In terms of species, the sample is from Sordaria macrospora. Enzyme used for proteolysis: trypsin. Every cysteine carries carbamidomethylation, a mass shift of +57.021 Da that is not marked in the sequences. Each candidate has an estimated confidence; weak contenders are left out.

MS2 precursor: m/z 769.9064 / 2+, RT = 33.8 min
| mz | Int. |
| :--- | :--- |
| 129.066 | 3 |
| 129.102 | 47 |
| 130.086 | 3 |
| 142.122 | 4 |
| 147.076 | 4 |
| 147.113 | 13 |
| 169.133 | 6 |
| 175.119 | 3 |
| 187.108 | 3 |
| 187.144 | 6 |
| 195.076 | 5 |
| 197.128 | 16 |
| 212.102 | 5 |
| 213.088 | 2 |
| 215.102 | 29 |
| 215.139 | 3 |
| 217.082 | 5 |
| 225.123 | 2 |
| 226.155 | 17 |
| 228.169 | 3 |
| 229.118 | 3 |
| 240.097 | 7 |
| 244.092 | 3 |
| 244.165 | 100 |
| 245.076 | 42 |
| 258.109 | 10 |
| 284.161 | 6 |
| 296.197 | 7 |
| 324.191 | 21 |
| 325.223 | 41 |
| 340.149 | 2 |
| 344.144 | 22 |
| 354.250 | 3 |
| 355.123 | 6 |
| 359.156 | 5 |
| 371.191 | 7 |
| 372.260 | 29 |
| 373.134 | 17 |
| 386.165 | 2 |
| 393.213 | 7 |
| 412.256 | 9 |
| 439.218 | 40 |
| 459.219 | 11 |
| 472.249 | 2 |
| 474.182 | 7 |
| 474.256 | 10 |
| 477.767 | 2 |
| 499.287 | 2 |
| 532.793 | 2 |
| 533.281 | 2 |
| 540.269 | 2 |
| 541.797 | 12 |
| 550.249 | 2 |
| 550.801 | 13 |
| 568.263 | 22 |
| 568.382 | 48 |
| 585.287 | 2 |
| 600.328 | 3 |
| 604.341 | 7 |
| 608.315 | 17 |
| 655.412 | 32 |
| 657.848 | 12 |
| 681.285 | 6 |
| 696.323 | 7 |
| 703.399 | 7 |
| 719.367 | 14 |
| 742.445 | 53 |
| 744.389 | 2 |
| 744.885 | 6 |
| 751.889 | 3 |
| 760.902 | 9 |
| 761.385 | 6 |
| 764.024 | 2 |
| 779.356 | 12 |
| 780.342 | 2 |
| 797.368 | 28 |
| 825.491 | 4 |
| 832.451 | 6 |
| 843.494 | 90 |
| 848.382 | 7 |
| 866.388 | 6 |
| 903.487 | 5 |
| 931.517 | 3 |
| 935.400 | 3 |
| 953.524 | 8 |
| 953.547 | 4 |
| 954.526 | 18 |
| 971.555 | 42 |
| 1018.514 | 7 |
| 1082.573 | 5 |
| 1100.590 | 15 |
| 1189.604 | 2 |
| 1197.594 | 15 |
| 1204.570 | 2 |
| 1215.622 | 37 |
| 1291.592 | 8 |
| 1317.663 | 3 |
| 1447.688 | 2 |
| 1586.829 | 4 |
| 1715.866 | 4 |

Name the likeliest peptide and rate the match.
  (pyro)-QIVDEQTSSPVKPK, probability 99%

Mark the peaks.
129.10  y1-18
130.09  y1-17
147.11  y1
187.11  internal-VD-28
197.13  a2
215.10  internal-VD
217.08  internal-DE-28
225.12  b2
226.16  y2-18
228.17  internal-VK
240.10  internal-EQ-18
244.17  y2
245.08  internal-DE
258.11  internal-EQ
284.16  internal-SPV
296.20  a3
324.19  b3
325.22  internal-PVK
344.14  internal-VDE
354.25  y3-18
355.12  internal-DEQ-18
359.16  internal-EQT
371.19  internal-SSPV
372.26  y3
373.13  internal-DEQ
412.26  internal-SPVK
439.22  b4
474.18  internal-DEQT
477.77  y9-17^2
540.27  a5
541.80  y10-18^2
550.25  b5-18
550.80  y10^2
568.26  b5
568.38  y5
608.32  y11^2
655.41  y6
657.85  y12^2
696.32  b6
742.45  y7
760.90  p-18^2
779.36  b7-18
780.34  b7-17
797.37  b7
843.49  y8
866.39  b8-18
953.55  y9-18
954.53  y9-17
971.56  y9
1082.57  y10-18
1100.59  y10
1215.62  y11
Likely co-fragmented peptide: QM(ox)GEGDKVGVSGEDALDTQVTR/3 at m/z 770.03, with y1 175.12, y5 604.34, y6 719.37, y7 832.45, y8 903.49, y9 1018.51